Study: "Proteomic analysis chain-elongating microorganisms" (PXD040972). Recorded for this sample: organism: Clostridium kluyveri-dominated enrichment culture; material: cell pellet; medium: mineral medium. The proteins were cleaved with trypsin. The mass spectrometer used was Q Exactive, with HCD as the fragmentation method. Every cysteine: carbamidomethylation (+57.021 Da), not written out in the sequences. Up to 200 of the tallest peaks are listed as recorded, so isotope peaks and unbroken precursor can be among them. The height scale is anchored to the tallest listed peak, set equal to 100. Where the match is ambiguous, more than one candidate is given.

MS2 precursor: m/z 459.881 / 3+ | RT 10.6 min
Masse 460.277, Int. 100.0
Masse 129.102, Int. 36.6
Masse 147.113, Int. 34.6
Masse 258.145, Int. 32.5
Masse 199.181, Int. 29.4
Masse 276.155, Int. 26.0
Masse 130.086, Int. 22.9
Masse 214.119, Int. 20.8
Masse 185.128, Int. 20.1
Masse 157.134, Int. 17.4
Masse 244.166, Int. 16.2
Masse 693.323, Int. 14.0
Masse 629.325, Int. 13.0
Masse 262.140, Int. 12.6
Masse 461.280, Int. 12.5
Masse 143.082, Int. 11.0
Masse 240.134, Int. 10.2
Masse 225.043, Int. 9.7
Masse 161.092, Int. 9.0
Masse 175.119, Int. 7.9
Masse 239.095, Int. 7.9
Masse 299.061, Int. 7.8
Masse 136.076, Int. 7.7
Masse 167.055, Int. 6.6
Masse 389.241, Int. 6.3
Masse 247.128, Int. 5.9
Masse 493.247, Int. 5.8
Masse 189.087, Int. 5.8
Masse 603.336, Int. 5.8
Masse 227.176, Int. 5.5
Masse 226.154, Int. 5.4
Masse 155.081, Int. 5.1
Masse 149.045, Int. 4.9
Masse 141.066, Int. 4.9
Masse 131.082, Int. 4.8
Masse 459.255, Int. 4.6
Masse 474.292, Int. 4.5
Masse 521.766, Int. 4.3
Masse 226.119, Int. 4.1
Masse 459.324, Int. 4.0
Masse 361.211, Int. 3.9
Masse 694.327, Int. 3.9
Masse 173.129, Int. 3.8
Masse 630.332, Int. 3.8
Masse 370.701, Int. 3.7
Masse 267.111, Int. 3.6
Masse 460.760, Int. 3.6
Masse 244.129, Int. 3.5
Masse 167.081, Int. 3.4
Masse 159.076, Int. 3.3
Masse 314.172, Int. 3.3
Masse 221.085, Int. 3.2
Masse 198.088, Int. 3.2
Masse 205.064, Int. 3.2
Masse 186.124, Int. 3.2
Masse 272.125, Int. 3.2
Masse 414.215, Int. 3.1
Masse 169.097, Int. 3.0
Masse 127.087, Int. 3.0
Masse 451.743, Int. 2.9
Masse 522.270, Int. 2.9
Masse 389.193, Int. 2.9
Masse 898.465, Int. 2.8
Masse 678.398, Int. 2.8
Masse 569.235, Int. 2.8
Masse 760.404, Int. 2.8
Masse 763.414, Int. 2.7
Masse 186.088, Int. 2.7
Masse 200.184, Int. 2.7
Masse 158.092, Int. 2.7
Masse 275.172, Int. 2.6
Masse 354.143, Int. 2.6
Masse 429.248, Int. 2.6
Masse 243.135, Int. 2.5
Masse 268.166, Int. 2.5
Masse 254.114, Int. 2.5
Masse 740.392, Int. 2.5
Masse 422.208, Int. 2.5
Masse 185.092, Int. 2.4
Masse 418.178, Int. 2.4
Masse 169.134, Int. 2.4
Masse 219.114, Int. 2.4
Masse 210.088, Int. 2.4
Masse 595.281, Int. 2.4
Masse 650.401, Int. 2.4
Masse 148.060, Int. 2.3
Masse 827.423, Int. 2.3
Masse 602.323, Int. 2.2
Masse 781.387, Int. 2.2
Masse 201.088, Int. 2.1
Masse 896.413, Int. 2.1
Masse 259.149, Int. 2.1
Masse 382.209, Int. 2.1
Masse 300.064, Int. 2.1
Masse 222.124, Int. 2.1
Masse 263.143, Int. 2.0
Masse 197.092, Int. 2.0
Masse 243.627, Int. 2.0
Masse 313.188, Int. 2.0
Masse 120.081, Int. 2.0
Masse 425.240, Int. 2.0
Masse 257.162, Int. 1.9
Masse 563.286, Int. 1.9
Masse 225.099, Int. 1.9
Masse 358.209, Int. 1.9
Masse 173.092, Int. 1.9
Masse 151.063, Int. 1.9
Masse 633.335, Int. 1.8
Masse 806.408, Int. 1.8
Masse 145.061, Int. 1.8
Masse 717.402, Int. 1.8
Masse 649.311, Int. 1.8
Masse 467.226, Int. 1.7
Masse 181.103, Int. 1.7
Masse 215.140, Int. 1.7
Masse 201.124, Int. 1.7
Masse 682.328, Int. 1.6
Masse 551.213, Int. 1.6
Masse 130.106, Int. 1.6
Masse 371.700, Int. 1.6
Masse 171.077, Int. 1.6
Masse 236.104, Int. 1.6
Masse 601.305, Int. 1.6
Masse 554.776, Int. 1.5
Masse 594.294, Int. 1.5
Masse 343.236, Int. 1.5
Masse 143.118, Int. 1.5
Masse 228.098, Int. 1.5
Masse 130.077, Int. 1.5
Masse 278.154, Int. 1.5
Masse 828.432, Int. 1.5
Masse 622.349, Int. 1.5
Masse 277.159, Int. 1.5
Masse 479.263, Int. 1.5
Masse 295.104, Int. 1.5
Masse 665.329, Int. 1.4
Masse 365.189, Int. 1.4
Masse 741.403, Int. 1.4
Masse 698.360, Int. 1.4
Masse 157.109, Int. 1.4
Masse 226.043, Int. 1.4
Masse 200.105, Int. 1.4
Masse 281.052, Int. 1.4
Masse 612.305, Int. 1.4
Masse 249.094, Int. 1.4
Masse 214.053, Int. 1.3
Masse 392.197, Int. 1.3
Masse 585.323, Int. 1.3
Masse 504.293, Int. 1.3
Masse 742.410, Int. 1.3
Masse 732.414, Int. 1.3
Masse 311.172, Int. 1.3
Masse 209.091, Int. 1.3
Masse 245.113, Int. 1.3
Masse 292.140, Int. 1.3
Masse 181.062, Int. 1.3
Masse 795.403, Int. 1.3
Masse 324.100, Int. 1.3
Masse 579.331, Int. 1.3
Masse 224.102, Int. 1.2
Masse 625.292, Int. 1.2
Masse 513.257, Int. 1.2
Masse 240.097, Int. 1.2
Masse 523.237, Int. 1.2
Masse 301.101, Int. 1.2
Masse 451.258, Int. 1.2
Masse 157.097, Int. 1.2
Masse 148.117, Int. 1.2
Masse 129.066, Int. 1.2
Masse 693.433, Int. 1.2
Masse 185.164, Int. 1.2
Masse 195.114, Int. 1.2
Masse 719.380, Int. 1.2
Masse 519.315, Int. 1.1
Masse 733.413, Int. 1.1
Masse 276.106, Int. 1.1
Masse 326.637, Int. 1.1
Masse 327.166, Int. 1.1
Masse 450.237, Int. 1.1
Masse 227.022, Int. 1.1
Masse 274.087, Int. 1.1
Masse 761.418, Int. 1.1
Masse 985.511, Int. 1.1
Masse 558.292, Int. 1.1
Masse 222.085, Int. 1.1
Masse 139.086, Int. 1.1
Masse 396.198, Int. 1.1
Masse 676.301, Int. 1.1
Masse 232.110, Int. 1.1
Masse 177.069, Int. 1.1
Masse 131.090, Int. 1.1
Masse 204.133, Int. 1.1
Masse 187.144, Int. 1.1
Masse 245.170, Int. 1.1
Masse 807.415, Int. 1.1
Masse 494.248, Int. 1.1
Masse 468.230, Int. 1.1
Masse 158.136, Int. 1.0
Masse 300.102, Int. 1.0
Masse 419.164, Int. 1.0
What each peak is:
129.102,y1-H2O
130.086,y1-NH3
130.106,y1-H2O isotope
131.090,y1-NH3 isotope
147.113,y1
148.117,y1 isotope
161.092,a2
171.077,b2-H2O
189.087,b2
244.129,y2-H2O
245.113,y2-NH3
262.140,y2
263.143,y2 isotope
272.125,b3-CH4SO
354.143,int(SHE)
361.211,y3
370.701,y6++
414.215,y7++
467.226,int(SHEL)
468.230,int(SHEL) isotope
474.292,y4
479.263,int(HELV)
493.247,y9++
521.766,y10++
522.270,y10++ isotope
551.213,b6
585.323,y5-H2O
595.281,y11++
603.336,y5
740.392,y6
741.403,y6 isotope
742.410,y6 2nd isotope
827.423,y7
828.432,y7 isotope
898.465,y8
Best candidate: STM(ox)GSASHELVDK
Certainty: 0.99
Molecular formula: C55H92N16O23S
Backbone bonds with an ion: 11 of 12
Neutral mass: 1376.621 Da
Cleavage: one end was not made by the enzyme